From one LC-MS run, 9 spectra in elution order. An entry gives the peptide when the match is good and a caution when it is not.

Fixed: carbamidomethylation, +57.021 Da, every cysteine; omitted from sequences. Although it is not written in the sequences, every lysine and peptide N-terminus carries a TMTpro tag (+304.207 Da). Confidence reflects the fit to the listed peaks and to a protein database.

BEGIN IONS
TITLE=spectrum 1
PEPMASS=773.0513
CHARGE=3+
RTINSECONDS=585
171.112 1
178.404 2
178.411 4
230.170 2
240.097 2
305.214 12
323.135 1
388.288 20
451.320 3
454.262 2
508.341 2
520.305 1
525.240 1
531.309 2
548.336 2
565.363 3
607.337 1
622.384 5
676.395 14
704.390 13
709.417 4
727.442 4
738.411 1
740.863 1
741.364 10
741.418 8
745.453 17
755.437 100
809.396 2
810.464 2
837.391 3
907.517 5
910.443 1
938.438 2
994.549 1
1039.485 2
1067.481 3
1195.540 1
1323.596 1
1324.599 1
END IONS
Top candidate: SQSS(+27.99)DTEQQSPTSGGGK 55%; alternatively SQSSDT(+27.99)EQQSPTSGGGK 30%
Source protein: Eukaryotic translation initiation factor 4B (EIF4B, P23588)
Residues: 495-511
Annotation (top candidate): 305.214 (cleaved tag), 451.320 (y(1)+), 454.262 (y(7)++), 508.341 (y(2)+), 520.305 (b(2)+), 548.336 (y(3)-NH3+), 565.363 (y(3)+), 607.337 (b(3)+), 622.384 (y(4)+), 709.417 (y(5)+), 809.396 (a(5)+), 810.464 (y(6)+), 837.391 (b(5)+), 907.517 (y(7)+), 910.443 (a(6)+), 938.438 (b(6)+), 994.549 (y(8)+), 1039.485 (a(7)+), 1067.481 (b(7)+), 1195.540 (b(8)+), 1323.596 (b(9)+), 1324.599 (b(9)+ isotope)

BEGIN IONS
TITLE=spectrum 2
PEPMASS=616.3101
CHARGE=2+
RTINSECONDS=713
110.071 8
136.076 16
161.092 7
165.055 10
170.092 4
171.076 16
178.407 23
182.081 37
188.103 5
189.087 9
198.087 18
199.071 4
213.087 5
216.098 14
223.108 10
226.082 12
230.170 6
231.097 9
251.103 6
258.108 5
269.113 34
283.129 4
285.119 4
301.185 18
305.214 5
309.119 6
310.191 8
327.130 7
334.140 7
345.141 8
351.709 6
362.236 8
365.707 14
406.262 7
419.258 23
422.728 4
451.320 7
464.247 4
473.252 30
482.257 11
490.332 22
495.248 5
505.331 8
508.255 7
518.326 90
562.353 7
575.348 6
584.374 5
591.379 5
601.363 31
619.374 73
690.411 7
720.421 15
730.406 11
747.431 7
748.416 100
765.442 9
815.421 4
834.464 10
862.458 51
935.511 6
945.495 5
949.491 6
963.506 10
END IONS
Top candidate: GGVTENTSY 99%
Modified residues: only the fixed ones
Source protein: General transcription factor IIF subunit 1 (GTF2F1, P35269)
Residues: 116-124
Stretches of unproven order: none
Annotation: 136.076 (Imm-Y), 161.092 (TS-CO internal), 171.076 (TS-H2O internal), 182.081 (y(1)+), 188.103 (NT-CO internal), 189.087 (TS internal), 198.087 (NT-H2O internal), 213.087 (TE-H2O internal), 216.098 (NT internal), 231.097 (TE internal), 251.103 (y(2)-H2O+), 269.113 (y(2)+), 305.214 (cleaved tag), 327.130 (TEN-H2O internal), 345.141 (TEN internal), 362.236 (b(1)+), 419.258 (b(2)+), 490.332 (a(3)+), 518.326 (b(3)+), 591.379 (a(4)+), 601.363 (b(4)-H2O+), 619.374 (b(4)+), 720.421 (a(5)+), 730.406 (b(5)-H2O+), 748.416 (b(5)+), 834.464 (a(6)+), 862.458 (b(6)+), 935.511 (a(7)+), 945.495 (b(7)-H2O+), 963.506 (b(7)+)

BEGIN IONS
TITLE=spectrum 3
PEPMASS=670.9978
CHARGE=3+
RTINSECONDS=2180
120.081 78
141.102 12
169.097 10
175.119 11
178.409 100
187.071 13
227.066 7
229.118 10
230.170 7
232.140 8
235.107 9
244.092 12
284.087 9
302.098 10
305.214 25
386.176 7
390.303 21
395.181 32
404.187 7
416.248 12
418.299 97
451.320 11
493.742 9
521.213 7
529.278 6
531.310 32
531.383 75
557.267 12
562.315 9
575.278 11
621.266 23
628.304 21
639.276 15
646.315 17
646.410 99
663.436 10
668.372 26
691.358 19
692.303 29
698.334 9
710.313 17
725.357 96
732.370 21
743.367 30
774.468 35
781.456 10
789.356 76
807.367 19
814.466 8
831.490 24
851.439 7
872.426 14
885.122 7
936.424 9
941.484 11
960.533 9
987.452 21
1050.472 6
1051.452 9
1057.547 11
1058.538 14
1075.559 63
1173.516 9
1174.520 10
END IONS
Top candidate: not identified

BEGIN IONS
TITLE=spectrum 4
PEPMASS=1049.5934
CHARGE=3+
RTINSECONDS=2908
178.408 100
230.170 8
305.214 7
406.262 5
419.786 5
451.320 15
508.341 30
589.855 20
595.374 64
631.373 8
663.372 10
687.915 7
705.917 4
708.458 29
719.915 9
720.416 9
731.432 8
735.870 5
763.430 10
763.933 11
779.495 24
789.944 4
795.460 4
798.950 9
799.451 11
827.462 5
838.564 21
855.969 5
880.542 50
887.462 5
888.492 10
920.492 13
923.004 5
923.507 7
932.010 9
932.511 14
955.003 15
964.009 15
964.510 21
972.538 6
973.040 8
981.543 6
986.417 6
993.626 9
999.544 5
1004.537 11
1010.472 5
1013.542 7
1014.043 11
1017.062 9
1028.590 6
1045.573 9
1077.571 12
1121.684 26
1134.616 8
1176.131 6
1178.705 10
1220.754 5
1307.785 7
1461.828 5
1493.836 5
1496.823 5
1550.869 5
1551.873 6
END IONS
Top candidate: TKPQDM(+15.99)ISAGGESVAGITAISGK 99%
Modified residues: oxidation on M6
Source protein: Calpastatin (CAST, P20810)
Residues: 101-123
Stretches of unproven order: P3-D5, A15-G16
Annotation: 305.214 (cleaved tag), 406.262 (b(1)+), 419.786 (b(2)++), 451.320 (y(1)+), 508.341 (y(2)+), 589.855 (b(5)++), 595.374 (y(3)+), 663.372 (b(6)++), 708.458 (y(4)+), 719.915 (b(7)++), 720.416 (b(7)++ isotope), 763.430 (b(8)++), 763.933 (b(8)++ isotope), 779.495 (y(5)+), 789.944 (b(9)-H2O++), 798.950 (b(9)++), 799.451 (b(9)++ isotope), 827.462 (b(10)++), 838.564 (b(2)+), 855.969 (b(11)++), 880.542 (y(6)+), 920.492 (b(12)++), 955.003 (b(13)-H2O++), 964.009 (b(13)++), 964.510 (b(13)++ isotope), 993.626 (y(7)+), 1004.537 (b(14)-H2O++), 1013.542 (b(14)++), 1014.043 (b(14)++ isotope), 1077.571 (b(16)++), 1121.684 (y(9)+), 1176.131 (b(18)-NH3++), 1178.705 (b(5)+), 1220.754 (y(10)+), 1307.785 (y(11)+), 1550.869 (y(14)+), 1551.873 (y(14)+ isotope)

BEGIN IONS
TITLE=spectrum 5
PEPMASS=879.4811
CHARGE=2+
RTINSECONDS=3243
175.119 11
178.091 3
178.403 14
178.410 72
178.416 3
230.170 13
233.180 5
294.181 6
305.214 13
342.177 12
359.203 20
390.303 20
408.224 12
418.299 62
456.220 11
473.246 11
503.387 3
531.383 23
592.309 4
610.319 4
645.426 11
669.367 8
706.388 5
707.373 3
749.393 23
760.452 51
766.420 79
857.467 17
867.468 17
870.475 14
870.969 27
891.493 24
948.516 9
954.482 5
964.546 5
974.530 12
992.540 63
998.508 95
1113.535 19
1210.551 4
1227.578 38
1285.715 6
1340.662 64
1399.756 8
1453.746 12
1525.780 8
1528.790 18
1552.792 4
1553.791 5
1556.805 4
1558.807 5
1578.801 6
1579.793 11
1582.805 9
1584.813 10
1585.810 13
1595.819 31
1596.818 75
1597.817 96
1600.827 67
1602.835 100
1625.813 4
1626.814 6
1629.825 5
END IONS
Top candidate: LLNDMTPPVNPSR 99%
Modified residues: only the fixed ones
Source protein: Calnexin (CANX, P27824)
Residues: 262-274
Stretches of unproven order: P8-V9, P11-S12
Annotation: 175.119 (y(1)+), 294.181 (PPV internal), 305.214 (cleaved tag), 342.177 (y(3)-NH3+), 359.203 (y(3)+), 390.303 (a(1)+), 408.224 (PPVN internal), 418.299 (b(1)+), 456.220 (y(4)-NH3+), 473.246 (y(4)+), 503.387 (a(2)+), 531.383 (b(2)+), 592.309 (PPVNPS internal), 645.426 (b(3)+), 669.367 (y(6)+), 749.393 (y(7)-NH3+), 760.452 (b(4)+), 766.420 (y(7)+), 867.468 (y(8)+), 870.475 (parent-H2O++), 870.969 (parent-NH3++), 891.493 (b(5)+), 964.546 (a(6)+), 974.530 (b(6)-H2O+), 992.540 (b(6)+), 998.508 (y(9)+), 1113.535 (y(10)+), 1210.551 (y(11)-NH3+), 1227.578 (y(11)+), 1285.715 (b(9)+), 1340.662 (y(12)+), 1399.756 (b(10)+)

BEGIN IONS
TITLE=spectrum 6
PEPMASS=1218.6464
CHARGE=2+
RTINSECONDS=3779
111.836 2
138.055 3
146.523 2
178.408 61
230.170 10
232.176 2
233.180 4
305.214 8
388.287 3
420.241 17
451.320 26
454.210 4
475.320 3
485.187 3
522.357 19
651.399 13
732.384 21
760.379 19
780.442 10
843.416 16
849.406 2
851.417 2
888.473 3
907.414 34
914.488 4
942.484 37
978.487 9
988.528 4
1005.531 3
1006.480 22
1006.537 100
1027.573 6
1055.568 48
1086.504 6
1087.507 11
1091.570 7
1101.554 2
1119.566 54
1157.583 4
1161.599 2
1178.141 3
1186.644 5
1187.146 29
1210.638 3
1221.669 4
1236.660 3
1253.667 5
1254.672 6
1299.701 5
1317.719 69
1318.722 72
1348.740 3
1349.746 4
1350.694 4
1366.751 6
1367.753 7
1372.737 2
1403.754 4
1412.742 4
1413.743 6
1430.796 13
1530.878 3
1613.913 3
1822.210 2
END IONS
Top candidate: DGD(-18.01)SVM(+15.99)VLPTIPEEEAK 55%; alternatively DGDS(-18.01)VM(+15.99)VLPTIPEEEAK 30%
Source protein: Peroxiredoxin-6 (PRDX6, P30041)
Residues: 183-199
Annotation (top candidate): 305.214 (cleaved tag), 420.241 (b(1)+), 451.320 (y(1)+), 485.187 (PEEE internal), 522.357 (y(2)+), 651.399 (y(3)+), 732.384 (a(5)+), 760.379 (b(5)+), 780.442 (y(4)+), 843.416 (b(6)-CH4SO+), 907.414 (b(6)+), 942.484 (b(7)-CH4SO+), 978.487 (a(7)+), 988.528 (y(6)-H2O+), 1006.480 (b(7)+), 1006.537 (y(6)+), 1055.568 (b(8)-CH4SO+), 1091.570 (a(8)+), 1101.554 (b(8)-H2O+), 1119.566 (b(8)+), 1186.644 (parent-CH4SO++), 1253.667 (b(10)-CH4SO+), 1254.672 (b(10)-CH4SO+ isotope), 1299.701 (y(9)-H2O+), 1317.719 (y(9)+), 1318.722 (y(9)+ isotope), 1366.751 (b(11)-CH4SO+), 1367.753 (b(11)-CH4SO+ isotope), 1412.742 (b(11)-H2O+), 1413.743 (b(11)-H2O+ isotope), 1430.796 (y(10)+)

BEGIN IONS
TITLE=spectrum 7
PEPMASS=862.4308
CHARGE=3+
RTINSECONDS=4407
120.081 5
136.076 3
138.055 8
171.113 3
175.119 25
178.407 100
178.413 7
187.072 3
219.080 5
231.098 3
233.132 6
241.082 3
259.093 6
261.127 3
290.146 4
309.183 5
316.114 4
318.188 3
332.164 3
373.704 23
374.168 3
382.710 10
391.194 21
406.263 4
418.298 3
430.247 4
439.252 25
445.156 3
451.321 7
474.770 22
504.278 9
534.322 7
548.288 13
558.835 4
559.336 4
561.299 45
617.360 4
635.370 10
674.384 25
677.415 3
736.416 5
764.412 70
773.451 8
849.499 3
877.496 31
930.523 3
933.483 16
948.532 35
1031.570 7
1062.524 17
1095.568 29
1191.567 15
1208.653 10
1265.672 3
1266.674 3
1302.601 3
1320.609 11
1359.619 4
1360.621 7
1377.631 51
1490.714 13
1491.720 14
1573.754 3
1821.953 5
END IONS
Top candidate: TQTELAM(+15.99)IGEEECVLGLTDR 99%
Modified residues: oxidation on M7
Source protein: Elongator complex protein 1 (ELP1, O95163)
Residues: 608-627
Stretches of unproven order: none
Annotation: 171.113 (IG internal), 175.119 (y(1)+), 187.072 (GE internal), 219.080 (AM(+15.99) internal), 231.098 (TE internal), 233.132 (M(+15.99)I-CO internal), 241.082 (EE-H2O internal), 259.093 (EE internal), 261.127 (M(+15.99)I internal), 290.146 (y(2)+), 316.114 (GEE internal), 332.164 (LAM(+15.99) internal), 374.168 (y(3)-NH3+), 391.194 (y(3)+), 406.263 (b(1)+), 445.156 (GEEE internal), 504.278 (y(4)+), 534.322 (b(2)+), 561.299 (y(5)+), 617.360 (b(3)-H2O+), 635.370 (b(3)+), 674.384 (y(6)+), 736.416 (a(4)+), 764.412 (b(4)+), 773.451 (y(7)+), 849.499 (a(5)+), 877.496 (b(5)+), 930.523 (b(6)-H2O+), 933.483 (y(8)+), 948.532 (b(6)+), 1031.570 (b(7)-CH4SO+), 1062.524 (y(9)+), 1095.568 (b(7)+), 1191.567 (y(10)+), 1208.653 (b(8)+), 1265.672 (b(9)+), 1266.674 (b(9)+ isotope), 1302.601 (y(11)-H2O+), 1320.609 (y(11)+), 1359.619 (y(12)-H2O+), 1360.621 (y(12)-H2O+ isotope), 1377.631 (y(12)+), 1490.714 (y(13)+), 1491.720 (y(13)+ isotope), 1573.754 (y(14)-CH4SO+)

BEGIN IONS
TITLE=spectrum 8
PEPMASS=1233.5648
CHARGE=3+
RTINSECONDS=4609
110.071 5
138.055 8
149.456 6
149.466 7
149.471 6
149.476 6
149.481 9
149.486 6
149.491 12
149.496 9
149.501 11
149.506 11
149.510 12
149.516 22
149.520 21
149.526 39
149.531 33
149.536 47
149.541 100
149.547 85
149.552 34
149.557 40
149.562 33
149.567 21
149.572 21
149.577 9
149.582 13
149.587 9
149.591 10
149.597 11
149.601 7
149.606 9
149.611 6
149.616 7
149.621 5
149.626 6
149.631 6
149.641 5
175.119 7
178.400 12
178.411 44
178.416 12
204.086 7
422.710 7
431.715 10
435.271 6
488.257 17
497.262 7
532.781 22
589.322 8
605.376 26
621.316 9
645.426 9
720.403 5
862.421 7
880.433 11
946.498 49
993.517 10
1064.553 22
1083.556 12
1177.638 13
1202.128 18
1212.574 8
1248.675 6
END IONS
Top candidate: SNDGTTLAIASSYMYEM(+15.99)DDTEHPEDGIFIR 50%; alternatively SNDGTTLAIASSYM(+15.99)YEMDDTEHPEDGIFIR 35%
Source protein: Mitotic checkpoint protein BUB3 (BUB3, O43684)
Residues: 285-314
Annotation (top candidate): 110.071 (Imm-H), 175.119 (y(1)+), 435.271 (y(3)+), 605.376 (y(5)+), 621.316 (b(3)+), 720.403 (y(6)+), 862.421 (b(6)-H2O+), 880.433 (b(6)+), 946.498 (y(8)+), 993.517 (b(7)+), 1064.553 (b(8)+), 1083.556 (y(9)+), 1177.638 (b(9)+), 1248.675 (b(10)+)

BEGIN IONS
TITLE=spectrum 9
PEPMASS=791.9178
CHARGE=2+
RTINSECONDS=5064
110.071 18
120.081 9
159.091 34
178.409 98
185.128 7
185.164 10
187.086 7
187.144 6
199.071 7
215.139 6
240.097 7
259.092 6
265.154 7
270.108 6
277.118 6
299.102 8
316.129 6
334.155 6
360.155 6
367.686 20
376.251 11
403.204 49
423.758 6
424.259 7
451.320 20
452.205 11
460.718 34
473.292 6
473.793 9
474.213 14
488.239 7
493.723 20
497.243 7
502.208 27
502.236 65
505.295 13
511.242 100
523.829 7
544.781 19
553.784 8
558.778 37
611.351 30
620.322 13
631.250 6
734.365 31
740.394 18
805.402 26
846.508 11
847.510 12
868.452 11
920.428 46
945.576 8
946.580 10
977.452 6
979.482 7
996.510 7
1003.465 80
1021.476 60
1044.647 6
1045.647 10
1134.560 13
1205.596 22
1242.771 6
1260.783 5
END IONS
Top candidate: AEDNADTLALVF 99%
Modified residues: only the fixed ones
Source protein: Proliferating cell nuclear antigen (PCNA, P12004)
Residues: 92-103
Stretches of unproven order: V11-F12
Annotation: 120.081 (Imm-F), 265.154 (y(2)+), 376.251 (b(1)+), 505.295 (b(2)+), 620.322 (b(3)+), 734.365 (b(4)+), 805.402 (b(5)+), 920.428 (b(6)+), 1003.465 (b(7)-H2O+), 1021.476 (b(7)+), 1134.560 (b(8)+), 1205.596 (b(9)+)

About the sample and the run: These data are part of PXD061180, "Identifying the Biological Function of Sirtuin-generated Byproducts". Source species: Homo sapiens. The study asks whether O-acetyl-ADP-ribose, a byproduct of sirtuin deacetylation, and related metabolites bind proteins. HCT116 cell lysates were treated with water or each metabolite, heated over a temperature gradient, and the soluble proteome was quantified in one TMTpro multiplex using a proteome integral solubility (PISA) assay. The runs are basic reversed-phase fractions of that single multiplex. Recorded for this sample: strain: HCT116; material: cell lysate; extract: soluble fraction after 48-58 °C heat gradient; multiplexed treatments: water control, O-acetyl-ADP-ribose, ADP-ribose, nicotinamide, NAD, AMP (1 mM each). Peptides were produced with trypsin as the protease. Acquisition details: instrument Orbitrap Fusion Lumos, fragmentation HCD.